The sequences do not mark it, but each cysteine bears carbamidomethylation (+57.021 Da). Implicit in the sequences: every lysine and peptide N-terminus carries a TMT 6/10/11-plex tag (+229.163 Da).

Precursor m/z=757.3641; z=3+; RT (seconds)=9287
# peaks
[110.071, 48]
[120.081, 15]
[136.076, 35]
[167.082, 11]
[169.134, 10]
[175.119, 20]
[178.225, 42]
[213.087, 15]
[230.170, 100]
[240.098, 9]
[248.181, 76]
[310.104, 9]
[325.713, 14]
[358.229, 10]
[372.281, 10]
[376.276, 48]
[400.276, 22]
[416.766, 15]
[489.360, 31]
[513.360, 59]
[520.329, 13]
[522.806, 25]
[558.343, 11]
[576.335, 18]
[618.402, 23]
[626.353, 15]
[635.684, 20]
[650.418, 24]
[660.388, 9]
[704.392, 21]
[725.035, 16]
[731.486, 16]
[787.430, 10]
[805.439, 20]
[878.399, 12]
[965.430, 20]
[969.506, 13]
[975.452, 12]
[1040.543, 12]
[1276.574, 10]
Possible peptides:
* GILHLS[Phospho]PDVYQEM[Oxidation]EASR (90%)
PTMs: phosphorylation on S6 and oxidation on M13
Theoretical neutral mass: 2269.0653 Da
Error: +2.3 ppm
Share of listed intensity explained: 44%
Cleavages seen: 4 of 16
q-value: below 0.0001
Source protein: Double-stranded RNA-binding protein Staufen homolog 2 (Stau2, Q8CJ67)
Taxon: Mus musculus
Neutral mass: 2269.070 Da
Order taken from the database: G1-I2, L5-S16
Peaks accounted for: cleaved tag = 230.170, b3 = 513.360, Imm-H = 110.071, Imm-Y = 136.076, b8-98(2+) = 522.806, b4 = 650.418, b2 = 400.276, y1 = 175.119, y8-64 = 965.430, b6-98(2+) = 416.766, b4(2+) = 325.713, a2 = 372.281, y11-64 = 1276.574

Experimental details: Species: Mus musculus. Sample details: strain: mouse embryonic fibroblasts; material: cells; medium: 25 mM glucose medium; extract: Fe-NTA phosphopeptide enrichment; mixed genotypes: IRE1 knockout and IRE1 knockout with IRE1-HA re-expression. Proteins were proteolysed with trypsin. The instrument in this experiment was Orbitrap Fusion Lumos; ions were fragmented by HCD.